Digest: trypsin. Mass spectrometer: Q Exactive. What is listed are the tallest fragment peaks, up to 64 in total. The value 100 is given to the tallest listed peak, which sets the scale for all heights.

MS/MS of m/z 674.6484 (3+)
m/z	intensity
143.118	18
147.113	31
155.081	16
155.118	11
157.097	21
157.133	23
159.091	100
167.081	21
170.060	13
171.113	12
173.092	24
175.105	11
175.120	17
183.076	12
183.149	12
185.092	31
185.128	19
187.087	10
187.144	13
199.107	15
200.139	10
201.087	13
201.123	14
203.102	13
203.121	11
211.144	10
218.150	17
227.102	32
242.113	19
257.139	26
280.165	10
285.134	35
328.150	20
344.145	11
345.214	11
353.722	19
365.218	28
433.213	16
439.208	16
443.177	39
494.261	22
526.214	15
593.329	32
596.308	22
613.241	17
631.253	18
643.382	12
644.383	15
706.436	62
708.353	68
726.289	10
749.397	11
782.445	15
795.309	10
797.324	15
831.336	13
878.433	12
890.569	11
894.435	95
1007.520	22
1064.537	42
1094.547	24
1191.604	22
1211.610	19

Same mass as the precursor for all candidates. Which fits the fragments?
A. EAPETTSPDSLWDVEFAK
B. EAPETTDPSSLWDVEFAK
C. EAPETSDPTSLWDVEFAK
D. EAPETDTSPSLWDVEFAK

Pick D, EAPETDTSPSLWDVEFAK.

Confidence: 99%
Identified fragments: 159.09 immonium W; 894.44 y7; 708.35 y6; 443.18 PETD internal; 593.33 y5; 227.10 PE internal; 185.09 SP internal; 147.11 y1; 365.22 y3; 173.09 a2; 1094.55 y9; 596.31 y10^2; 494.26 y4; 1191.60 y10; 1007.52 y8; 157.10 SP-CO internal; 167.08 SP-H2O internal; 328.15 PET internal; 631.25 PETDTS internal; 218.15 y2; 439.21 y7-NH3^2; 199.11 PE-CO internal; 201.12 y2-NH3; 201.09 b2; 831.34 b8; 183.08 b2-H2O; 344.15 DVE internal; 726.29 b7-H2O; 200.14 y2-H2O